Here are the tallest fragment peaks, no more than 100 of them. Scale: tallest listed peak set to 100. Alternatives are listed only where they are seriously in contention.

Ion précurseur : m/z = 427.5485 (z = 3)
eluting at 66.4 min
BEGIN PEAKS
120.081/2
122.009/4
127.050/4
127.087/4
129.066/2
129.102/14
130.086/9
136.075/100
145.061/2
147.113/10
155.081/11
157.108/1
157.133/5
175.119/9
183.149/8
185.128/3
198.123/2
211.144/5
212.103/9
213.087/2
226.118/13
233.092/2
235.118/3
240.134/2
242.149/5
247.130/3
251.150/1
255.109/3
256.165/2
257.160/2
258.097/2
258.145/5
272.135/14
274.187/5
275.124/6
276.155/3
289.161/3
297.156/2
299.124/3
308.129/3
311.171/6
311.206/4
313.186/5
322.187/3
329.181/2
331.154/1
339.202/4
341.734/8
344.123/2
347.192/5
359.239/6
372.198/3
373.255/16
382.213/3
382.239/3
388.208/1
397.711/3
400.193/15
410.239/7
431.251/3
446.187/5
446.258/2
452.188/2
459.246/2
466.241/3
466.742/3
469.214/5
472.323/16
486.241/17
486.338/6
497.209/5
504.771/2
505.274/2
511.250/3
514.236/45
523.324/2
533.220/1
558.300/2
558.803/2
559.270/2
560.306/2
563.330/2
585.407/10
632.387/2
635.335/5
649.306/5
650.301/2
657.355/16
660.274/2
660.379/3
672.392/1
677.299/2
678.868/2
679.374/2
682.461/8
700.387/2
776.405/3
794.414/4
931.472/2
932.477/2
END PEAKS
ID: SKDDISC[+45.9877]IVVR
Match probability: 0.90
Not ruled out: n/a
Molecular formula: C52H93N15O18S2; Calculated monoisotopic mass: 1279.6264 Da; Share of listed intensity explained: 9%; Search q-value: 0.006; Order not fixed by the main ion series: S1-D4
Peak assignments: y3 (373.255) | y1 (175.119) | y4 (486.338) | y5 (635.335) | y2 (274.187) | b4 (446.187) | y8-H2O^2 (466.742) | y2-NH3 (257.160) | b5 (559.270) | b2-H2O (198.123) | y1-H2O (157.108)
Likely also present: RDQNYPGAIAIHHPNVAEK, 5+, precursor 426.82. Ions: y1 (147.113) | b2 (272.135) | y2 (276.155) | y3 (347.192) | b3 (400.193) | y4 (446.258) | b4 (514.236) | y5 (560.306) | y6 (657.355) | b5 (677.299) | y7 (794.414) | y8 (931.472)

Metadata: Species of origin: Marchantia polymorpha. For digestion, trypsin was used. Measured on Orbitrap Exploris 480 (HCD).